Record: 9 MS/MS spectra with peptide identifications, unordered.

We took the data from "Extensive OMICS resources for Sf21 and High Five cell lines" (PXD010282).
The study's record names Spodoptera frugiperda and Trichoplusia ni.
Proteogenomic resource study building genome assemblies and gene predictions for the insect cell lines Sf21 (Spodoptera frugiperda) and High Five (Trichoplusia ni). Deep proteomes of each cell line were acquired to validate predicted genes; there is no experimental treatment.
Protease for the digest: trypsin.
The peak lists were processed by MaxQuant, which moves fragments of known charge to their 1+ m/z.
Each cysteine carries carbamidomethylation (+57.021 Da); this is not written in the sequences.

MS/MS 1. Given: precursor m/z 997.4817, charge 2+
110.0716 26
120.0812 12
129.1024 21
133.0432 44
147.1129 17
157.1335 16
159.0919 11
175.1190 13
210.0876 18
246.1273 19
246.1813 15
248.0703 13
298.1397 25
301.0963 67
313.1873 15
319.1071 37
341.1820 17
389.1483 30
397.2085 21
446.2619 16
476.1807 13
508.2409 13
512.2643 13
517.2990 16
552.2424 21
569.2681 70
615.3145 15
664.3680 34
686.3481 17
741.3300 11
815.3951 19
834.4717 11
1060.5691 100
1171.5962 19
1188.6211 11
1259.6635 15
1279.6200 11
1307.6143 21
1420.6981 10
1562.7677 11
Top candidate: ASCIDSTAQPEAVFAAEVK
Estimated probability: 99%
Competing matches: none in contention
Protein: rRNA 2'-O-methyltransferase fibrillarin (LOC118276839, A0A2H1V073); Species: Spodoptera frugiperda; Precursor neutral mass: 1992.949 Da; Order not shown by the fragments: A1-C3, D5-T7, P10-E11, A12-V13, A16-E17
Labelled peaks:
1060.5691  y10
301.0963  b3-H2O
133.0432  imm. C(cam)
319.1071  b3
664.3680  y6
389.1483  int(CID)
298.1397  int(PEA)
129.1024  y1-H2O
397.2085  int(PEAV)
1171.5962  y11-NH3
147.1129  y1
517.2990  y5
446.2619  y4
1259.6635  y12
246.1813  y2
615.3145  int(PEAVFA)
476.1807  int(SCID)
248.0703  int(SC)
120.0812  imm. F
834.4717  y8
1188.6211  y11
1562.7677  y15

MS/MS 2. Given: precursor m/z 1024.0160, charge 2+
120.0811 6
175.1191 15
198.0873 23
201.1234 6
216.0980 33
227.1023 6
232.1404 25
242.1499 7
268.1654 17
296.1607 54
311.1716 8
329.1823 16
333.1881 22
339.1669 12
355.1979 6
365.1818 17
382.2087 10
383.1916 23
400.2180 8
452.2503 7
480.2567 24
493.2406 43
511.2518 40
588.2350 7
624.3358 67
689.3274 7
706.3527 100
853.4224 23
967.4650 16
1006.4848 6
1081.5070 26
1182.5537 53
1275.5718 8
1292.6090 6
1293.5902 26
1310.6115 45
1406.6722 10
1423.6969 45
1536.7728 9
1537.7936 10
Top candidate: [Gln->pyro-Glu]-QALSQLLQTNNFPEFTGR
Estimated probability: 99%
Competing matches: none in contention
Precursor neutral mass: 2046.017 Da; Order not shown by the fragments: Q1-L3, P13-E14
Labelled peaks:
706.3527  y6
624.3358  b6
296.1607  b3
1182.5537  y10
1310.6115  y11
1423.6969  y12
493.2406  b5-H2O
511.2518  b5
216.0980  int(SQ)
1293.5902  y11-NH3
1081.5070  y9
232.1404  y2
480.2567  y4
383.1916  b4
198.0873  int(SQ-H2O)
853.4224  y7
333.1881  y3
365.1818  b4-H2O
268.1654  a3
329.1823  int(LSQ)
967.4650  y8
175.1191  y1
1406.6722  y12-NH3
1536.7728  y13
400.2180  int(ALSQ)
311.1716  int(LSQ-H2O)
689.3274  y6-NH3
242.1499  int(QL)
120.0811  imm. F
355.1979  a4
201.1234  int(LS)
1292.6090  y11-H2O
227.1023  int(PE)

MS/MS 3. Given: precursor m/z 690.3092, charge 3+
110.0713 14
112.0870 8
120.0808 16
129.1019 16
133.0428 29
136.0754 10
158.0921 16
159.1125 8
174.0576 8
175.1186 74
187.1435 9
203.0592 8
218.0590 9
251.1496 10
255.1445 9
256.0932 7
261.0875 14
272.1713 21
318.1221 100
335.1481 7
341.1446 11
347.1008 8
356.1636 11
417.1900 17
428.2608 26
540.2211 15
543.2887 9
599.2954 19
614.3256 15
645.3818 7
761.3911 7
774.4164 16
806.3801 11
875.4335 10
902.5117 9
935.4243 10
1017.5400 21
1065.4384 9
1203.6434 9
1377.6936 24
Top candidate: HLCEPGADNAENFADGVPR
Estimated probability: 99%
Competing matches: none in contention
Protein: Chromodomain-helicase-DNA-binding protein Mi-2 homolog isoform X1 (LOC118266664, A0A2H1WZF7); Species: Spodoptera frugiperda; Precursor neutral mass: 2067.906 Da; Order not shown by the fragments: H1-L2, C3-E4, P5-A10, G16-V17
Labelled peaks:
175.1186  y1
133.0428  imm. C(cam)
428.2608  y4
272.1713  y2
120.0808  imm. F
158.0921  y1-NH3
540.2211  b4
614.3256  y6
110.0713  imm. H
341.1446  int(PGAD)
251.1496  b2
875.4335  y8
1065.4384  b10
255.1445  y2-NH3
543.2887  y5
112.0870  imm. R-NH3
761.3911  y7

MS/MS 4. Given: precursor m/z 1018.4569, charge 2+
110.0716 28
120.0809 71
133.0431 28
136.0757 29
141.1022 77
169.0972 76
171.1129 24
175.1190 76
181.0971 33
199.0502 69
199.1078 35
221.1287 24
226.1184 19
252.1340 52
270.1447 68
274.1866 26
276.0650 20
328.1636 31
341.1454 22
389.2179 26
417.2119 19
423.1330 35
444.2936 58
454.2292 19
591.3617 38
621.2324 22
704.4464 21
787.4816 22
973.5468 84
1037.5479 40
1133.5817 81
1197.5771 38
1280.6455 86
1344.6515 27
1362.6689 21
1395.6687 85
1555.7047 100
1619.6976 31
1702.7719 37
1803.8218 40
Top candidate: APTFCDFCGEM[Oxidation]LFGLVR
Estimated probability: 99%
Competing matches: none in contention
Precursor neutral mass: 2034.899 Da; Order not shown by the fragments: A1-P2, C5-D6, G9-M11, G14-L15
Labelled peaks:
1555.7047  y13-CH4SO
1280.6455  y11-CH4SO
1395.6687  y12-CH4SO
973.5468  y9-CH4SO
1133.5817  y10-CH4SO
141.1022  a2
175.1190  y1
169.0972  b2
120.0809  imm. F
270.1447  b3
444.2936  y4
252.1340  b3-H2O
1037.5479  y9
1803.8218  y15-CH4SO
591.3617  y5
1197.5771  y10
1702.7719  y14-CH4SO
199.1078  int(PT)
423.1330  int(FCD)
181.0971  int(PT-H2O)
1619.6976  y13
133.0431  imm. C(cam)
1344.6515  y11
274.1866  y2
389.2179  a4
171.1129  int(GL)
787.4816  y7-CH4SO
621.2324  int(PTFCD)
704.4464  y6
276.0650  int(CD)
417.2119  b4

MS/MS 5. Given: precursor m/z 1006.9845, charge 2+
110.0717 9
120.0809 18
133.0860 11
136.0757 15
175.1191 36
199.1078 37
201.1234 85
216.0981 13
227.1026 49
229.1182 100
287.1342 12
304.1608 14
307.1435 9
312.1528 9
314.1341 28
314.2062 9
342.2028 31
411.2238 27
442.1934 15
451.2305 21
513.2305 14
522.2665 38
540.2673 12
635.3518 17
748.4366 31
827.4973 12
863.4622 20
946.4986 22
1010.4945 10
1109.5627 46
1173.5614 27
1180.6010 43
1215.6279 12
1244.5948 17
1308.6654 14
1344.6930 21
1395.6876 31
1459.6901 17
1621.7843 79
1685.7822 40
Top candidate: DLVPESQAYM[Oxidation]DLLAFER
Estimated probability: 99%
Competing matches: none in contention
Precursor neutral mass: 2011.954 Da; Order not shown by the fragments: D1-L2, P4-E5, S6-Q7
Labelled peaks:
229.1182  b2
201.1234  a2
1621.7843  y14-CH4SO
227.1026  int(PE)
1109.5627  y9-CH4SO
1180.6010  y10-CH4SO
1685.7822  y14
522.2665  y4
199.1078  int(PE-CO)
175.1191  y1
1395.6876  y12-CH4SO
342.2028  int(DLL)
748.4366  y6
314.1341  int(PES)
1173.5614  y9
946.4986  y8-CH4SO
451.2305  y3
863.4622  y7
120.0809  imm. F
1459.6901  y12
1244.5948  y10
635.3518  y5
442.1934  int(PESQ)
136.0757  imm. Y
513.2305  int(PESQA)
1308.6654  y11-CH4SO
304.1608  y2
216.0981  int(SQ)
287.1342  y2-NH3
1010.4945  y8

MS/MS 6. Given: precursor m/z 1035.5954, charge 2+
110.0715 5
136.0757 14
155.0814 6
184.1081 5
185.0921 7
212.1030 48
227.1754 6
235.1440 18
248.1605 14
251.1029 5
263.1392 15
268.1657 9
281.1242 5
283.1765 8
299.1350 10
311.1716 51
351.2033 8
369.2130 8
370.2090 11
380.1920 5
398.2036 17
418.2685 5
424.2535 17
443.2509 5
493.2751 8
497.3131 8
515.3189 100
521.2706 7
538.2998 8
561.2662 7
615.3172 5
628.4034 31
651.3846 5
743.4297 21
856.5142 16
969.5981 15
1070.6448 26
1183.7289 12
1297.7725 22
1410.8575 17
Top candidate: VYSPNVLNLTLIDLPGLTK
Estimated probability: 99%
Competing matches: none in contention
Precursor neutral mass: 2069.176 Da; Order not shown by the fragments: V1-Y2, S3-N5, G16-L17, T18-K19
Labelled peaks:
515.3189  y5
311.1716  int(PNV)
212.1030  int(PN)
628.4034  y6
1070.6448  y10
1297.7725  y12
743.4297  y7
235.1440  a2
424.2535  int(PNVL)
398.2036  int(SPNV)
1410.8575  y13
856.5142  y8
263.1392  b2
969.5981  y9
136.0757  imm. Y
248.1605  y2
1183.7289  y11
299.1350  int(SPN)
268.1657  int(LPG)
538.2998  int(PNVLN)
497.3131  y5-H2O
369.2130  int(PGLT)
185.0921  int(SP)
561.2662  b5
227.1754  int(LI)
155.0814  int(PG)
184.1081  int(PN-CO)
651.3846  int(PNVLNL)
281.1242  int(SPN-H2O)
418.2685  y4
251.1029  int(YS)
443.2509  int(TLID)

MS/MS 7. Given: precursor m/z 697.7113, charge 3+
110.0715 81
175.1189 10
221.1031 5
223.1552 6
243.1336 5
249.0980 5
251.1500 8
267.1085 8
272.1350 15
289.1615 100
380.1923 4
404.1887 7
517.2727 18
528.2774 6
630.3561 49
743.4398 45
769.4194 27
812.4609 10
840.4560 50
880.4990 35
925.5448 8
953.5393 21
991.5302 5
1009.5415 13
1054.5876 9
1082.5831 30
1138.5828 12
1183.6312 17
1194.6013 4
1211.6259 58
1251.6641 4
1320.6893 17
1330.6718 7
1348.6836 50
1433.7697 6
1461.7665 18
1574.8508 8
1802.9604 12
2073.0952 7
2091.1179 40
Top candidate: RLEELGAALEEHLILDNR
Estimated probability: 99%
Competing matches: none in contention
Precursor neutral mass: 2090.112 Da; Order not shown by the fragments: R1-E4, L5-A7
Labelled peaks:
289.1615  y2
110.0715  imm. H
1211.6259  b11
1348.6836  b12
840.4560  b8
630.3561  y5
743.4398  y6
2091.1179  precursor
880.4990  y7
1082.5831  b10
769.4194  b7
953.5393  b9
517.2727  y4
1461.7665  b13
1183.6312  a11
1320.6893  a12
272.1350  y2-NH3
1009.5415  y8
1138.5828  y9
1802.9604  b16
175.1189  y1
812.4609  a8
1054.5876  a10
251.1500  int(HL)
925.5448  a9
267.1085  int(EH)
1574.8508  b14
404.1887  y3
1330.6718  b12-H2O
1433.7697  a13
528.2774  b4
223.1552  int(HL-CO)
249.0980  int(EH-H2O)
243.1336  int(LE)
991.5302  y8-H2O
1251.6641  y10
380.1923  int(EHL)
1194.6013  b11-NH3

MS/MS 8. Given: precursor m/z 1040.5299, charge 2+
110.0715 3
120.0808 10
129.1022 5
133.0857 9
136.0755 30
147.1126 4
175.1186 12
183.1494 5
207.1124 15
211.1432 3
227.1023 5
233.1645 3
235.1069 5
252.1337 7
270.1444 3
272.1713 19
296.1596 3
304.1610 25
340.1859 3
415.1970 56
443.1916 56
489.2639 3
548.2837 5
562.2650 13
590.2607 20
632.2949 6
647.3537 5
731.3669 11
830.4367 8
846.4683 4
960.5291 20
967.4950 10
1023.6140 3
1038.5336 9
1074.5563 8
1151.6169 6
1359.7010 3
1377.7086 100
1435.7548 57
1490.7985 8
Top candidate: [Gln->pyro-Glu]-QPAYFIPELAHVVAAADER
Estimated probability: 99%
Competing matches: none in contention
Precursor neutral mass: 2079.045 Da; Order not shown by the fragments: Q1-Y4, P7-E8, A14-D17
Labelled peaks:
1377.7086  y13
443.1916  b4
415.1970  a4
136.0755  imm. Y
304.1610  y2
590.2607  b5
207.1124  int(AY-CO)
562.2650  a5
175.1186  y1
731.3669  y7
967.4950  y9
120.0808  imm. F
1038.5336  y10
830.4367  y8
1490.7985  y14
252.1337  a3
1151.6169  y11
632.2949  y6
548.2837  int(PELAH)
227.1023  int(PE)
183.1494  int(IP-CO)
647.3537  int(PELAHV)
235.1069  int(AY)
1359.7010  y13-H2O
211.1432  int(IP)
110.0715  imm. H
340.1859  int(IPE)

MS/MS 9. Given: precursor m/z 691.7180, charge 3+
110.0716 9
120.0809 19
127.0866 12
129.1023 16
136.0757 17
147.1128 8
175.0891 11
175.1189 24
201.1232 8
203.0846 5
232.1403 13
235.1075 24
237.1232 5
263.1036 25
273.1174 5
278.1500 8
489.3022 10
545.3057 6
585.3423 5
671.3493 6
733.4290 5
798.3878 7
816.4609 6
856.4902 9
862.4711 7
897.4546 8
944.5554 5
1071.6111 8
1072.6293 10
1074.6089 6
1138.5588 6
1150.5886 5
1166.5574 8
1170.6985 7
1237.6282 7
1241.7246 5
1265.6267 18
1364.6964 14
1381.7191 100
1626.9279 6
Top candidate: DFLAGGISAAVSKTAVAPIER
Estimated probability: 90%
Competing matches: none in contention
Precursor neutral mass: 2072.132 Da; Order not shown by the fragments: D1-F2, L3-A4, G5-A9, S12-K13, T14-V16, A17-E20
Labelled peaks:
263.1036  b2
235.1075  a2
175.1189  y1
120.0809  imm. F
856.4902  y8
1071.6111  y10
1170.6985  y11
1626.9279  y17
585.3423  y5
1241.7246  y12